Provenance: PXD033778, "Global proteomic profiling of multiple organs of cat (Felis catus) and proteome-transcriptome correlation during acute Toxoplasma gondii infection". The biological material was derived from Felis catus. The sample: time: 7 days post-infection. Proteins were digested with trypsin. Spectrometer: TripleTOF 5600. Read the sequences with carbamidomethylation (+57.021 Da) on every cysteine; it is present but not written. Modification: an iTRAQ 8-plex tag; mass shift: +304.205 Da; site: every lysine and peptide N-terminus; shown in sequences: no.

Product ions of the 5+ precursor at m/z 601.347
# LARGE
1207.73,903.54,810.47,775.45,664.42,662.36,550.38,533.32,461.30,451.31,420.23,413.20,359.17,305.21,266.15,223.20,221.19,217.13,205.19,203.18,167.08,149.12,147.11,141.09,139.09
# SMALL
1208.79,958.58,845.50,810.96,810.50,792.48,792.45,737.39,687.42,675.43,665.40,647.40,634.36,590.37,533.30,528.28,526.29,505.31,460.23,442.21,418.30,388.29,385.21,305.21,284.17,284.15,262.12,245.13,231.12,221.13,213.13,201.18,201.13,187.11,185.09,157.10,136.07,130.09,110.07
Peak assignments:
  284.15 internal PSV
  305.21 tag ion
  359.17 internal PFN
  413.20 internal PSVE
  420.23 b1
  451.31 y1
  526.29 internal PSVEL
  533.32 b2
  550.38 y2
  634.36 a3
  647.40 y3-NH3
  662.36 b3
  664.42 y3
  775.45 b4
  810.47 b9++
  1207.73 b5
Call: DIEIKPSVELPFNTFNVK
Confidence in the match: 99%
Molecular formula: C118[13C]21H224N31[15N]3O38 | Monoisotopic mass: 3001.7256 Da | Share of listed intensity explained: 46% | Protein match: Titin (TTN, A0ABI8A553) | Location: 27533-27550